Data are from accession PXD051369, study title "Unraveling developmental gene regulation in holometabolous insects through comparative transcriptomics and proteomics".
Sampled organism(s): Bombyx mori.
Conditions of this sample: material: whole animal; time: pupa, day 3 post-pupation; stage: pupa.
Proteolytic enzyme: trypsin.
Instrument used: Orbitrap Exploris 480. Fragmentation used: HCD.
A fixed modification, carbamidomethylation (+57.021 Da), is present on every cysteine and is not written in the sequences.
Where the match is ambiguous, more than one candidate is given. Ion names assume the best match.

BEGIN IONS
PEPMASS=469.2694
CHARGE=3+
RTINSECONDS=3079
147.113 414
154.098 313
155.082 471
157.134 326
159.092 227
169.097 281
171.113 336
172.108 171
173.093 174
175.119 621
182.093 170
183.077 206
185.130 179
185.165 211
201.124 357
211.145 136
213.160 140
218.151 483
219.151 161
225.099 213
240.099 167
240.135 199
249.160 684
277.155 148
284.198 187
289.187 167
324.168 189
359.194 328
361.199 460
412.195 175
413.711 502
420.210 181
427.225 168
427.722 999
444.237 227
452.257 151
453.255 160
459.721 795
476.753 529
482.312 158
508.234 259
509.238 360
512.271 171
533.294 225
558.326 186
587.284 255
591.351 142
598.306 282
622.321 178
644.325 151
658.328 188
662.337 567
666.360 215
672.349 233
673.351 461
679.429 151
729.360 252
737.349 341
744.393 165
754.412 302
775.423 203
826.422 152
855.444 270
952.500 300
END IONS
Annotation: 175.119 -> y1; 598.306 -> y5; 855.444 -> y8; 952.500 -> y9; 476.753 -> y9 2+; 512.271 -> y10 2+; 171.113 -> b2; 284.198 -> b3
Call: VALVAPSAVSHQAR (strong)
Modifications: none; Molecular formula: C61H104N20O18; Mass error: +1.9 ppm; Measured neutral mass: 1404.786 Da